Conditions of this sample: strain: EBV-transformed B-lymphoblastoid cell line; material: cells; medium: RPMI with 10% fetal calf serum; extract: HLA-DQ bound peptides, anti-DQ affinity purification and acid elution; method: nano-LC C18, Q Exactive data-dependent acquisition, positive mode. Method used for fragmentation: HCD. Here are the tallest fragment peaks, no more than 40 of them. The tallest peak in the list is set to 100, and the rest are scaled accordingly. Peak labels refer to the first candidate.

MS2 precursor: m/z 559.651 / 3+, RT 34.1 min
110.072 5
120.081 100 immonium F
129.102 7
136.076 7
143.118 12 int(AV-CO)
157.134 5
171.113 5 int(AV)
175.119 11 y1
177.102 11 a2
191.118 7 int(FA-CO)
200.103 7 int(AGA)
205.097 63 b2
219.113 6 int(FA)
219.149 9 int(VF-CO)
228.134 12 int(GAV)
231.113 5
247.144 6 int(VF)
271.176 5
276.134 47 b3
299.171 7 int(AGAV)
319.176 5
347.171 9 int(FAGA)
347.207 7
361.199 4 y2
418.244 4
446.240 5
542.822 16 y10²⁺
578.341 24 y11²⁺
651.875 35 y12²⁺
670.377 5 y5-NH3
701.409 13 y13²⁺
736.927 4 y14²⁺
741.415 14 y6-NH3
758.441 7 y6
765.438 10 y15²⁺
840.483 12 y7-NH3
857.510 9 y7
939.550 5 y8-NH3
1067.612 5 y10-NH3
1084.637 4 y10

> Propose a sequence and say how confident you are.
FGAVFAGAVVAAVRWR (near certain)

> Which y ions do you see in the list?
y1, y2, y6, y7, y10, y11, y12, y13, y14 and y15.

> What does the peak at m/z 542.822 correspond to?
What appears at m/z 542.822 is y10²⁺, namely the last 10 residues (GAVVAAVRWR), charge 2+.

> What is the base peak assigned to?
The peak at m/z 120.081 is immonium F: the immonium ion of phenylalanine.

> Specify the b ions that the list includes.
b2 and b3.